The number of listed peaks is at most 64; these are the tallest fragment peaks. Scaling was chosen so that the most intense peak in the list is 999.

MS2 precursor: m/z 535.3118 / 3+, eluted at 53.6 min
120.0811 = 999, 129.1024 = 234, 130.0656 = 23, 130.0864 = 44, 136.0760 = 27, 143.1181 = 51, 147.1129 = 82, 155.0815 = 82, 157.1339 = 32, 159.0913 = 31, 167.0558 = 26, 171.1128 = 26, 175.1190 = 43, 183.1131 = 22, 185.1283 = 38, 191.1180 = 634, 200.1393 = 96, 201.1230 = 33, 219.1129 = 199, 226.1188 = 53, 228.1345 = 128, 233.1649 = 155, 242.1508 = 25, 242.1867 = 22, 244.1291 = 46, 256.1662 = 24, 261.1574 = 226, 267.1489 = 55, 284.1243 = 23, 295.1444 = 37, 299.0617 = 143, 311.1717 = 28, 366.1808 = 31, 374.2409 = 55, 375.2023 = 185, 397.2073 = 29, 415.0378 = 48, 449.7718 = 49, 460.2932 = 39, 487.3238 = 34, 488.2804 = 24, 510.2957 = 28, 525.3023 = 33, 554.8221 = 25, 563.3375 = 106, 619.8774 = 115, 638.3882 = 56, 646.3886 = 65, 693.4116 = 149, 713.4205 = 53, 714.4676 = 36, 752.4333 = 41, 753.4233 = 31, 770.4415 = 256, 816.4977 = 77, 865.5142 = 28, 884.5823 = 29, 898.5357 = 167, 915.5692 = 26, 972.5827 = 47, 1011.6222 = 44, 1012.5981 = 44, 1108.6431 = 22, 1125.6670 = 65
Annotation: imm F 120.0811; y1-H2O 129.1024; y1-NH3 130.0864; y1 147.1129; int. GP 155.0815; a2 191.1180; int. LN-CO 200.1393; b2 219.1129; int. LN 228.1345; int. IK 242.1867; y2-NH3 244.1291; y2 261.1574; int. FF-CO 267.1489; int. GPE 284.1243; int. FF 295.1444; b3 366.1808; y3 374.2409; int. FLN 375.2023; int. GPEL 397.2073; y8^2+ 449.7718; y4 487.3238; y10-NH3^2+ 554.8221; y10^2+ 563.3375; y11^2+ 619.8774; y12^2+ 693.4116; y6 713.4205; y7-H2O 752.4333; y7 770.4415; y8 898.5357; y9 1011.6222; y10-NH3 1108.6431; y10 1125.6670
Candidates, best first: {"AFFLNIKGPELLNK": "99%"}
Formula: C77H122N18O19 | Calculated monoisotopic mass: 1602.9134 Da | Precursor mass error: +0.1 ppm | Bond coverage: 11 of 13 | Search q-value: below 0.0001 | Taxon: Frankia alni | Order taken from the database: A1-F2, P9-E10

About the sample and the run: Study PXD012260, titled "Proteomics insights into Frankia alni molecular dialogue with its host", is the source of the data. Sample origin: Frankia alni ACN14a. The proteins underwent trypsin digestion. Mass spectrometer used: Q Exactive.